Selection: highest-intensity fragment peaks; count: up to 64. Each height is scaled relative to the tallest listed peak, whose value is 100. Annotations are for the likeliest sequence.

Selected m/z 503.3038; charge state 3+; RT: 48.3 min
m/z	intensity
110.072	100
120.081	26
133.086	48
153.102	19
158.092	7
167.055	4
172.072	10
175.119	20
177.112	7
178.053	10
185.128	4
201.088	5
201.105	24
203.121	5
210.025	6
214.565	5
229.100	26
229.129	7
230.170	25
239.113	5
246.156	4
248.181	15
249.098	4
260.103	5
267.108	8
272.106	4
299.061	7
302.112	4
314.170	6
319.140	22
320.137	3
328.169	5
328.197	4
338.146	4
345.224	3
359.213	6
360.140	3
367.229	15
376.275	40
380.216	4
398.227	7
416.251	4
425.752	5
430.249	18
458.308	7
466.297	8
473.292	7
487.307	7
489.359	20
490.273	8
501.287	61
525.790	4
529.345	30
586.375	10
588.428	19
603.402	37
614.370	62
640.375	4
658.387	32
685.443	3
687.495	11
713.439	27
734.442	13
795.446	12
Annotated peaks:
376.275 y1 +K[+229.1629]
614.370 y3 +TH
713.439 y4 +V
367.229 b1 +[+229.1629]-H
795.446 b5
398.227 b5++
110.072 imm H
Candidate sequences: {"[+229.1629]-HLESVVTHK[+229.1629]": "leaning, 75%"}
Precursor neutral mass: 1506.890 Da

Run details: The enzyme used for digestion was trypsin.